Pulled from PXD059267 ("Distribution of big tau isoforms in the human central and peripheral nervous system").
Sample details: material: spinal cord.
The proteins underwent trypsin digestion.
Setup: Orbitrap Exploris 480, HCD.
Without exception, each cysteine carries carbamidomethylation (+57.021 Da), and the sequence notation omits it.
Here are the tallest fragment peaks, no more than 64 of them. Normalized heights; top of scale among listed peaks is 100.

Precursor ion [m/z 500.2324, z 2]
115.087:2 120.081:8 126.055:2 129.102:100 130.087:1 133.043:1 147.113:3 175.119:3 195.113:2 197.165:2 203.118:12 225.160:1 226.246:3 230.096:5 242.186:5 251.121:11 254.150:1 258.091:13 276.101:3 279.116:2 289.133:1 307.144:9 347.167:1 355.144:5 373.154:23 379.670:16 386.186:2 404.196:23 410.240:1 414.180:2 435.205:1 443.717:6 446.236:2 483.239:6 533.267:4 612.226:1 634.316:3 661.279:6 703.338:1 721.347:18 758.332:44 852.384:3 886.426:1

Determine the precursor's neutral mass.
998.450 Da, found by subtracting 1.00728 from the m/z and multiplying the difference by 2.

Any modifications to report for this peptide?
No modification to report.

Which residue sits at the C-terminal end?
Arginine, symbol R.

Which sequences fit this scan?
1) FMSTSVGDR [confident, 99%]

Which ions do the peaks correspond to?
[(175.119, "y1"), (347.167, "y3"), (446.236, "y4"), (533.267, "y5"), (634.316, "y6"), (721.347, "y7"), (852.384, "y8"), (279.116, "b2"), (703.338, "y7-H2O"), (251.121, "a2"), (120.081, "imm(F)")]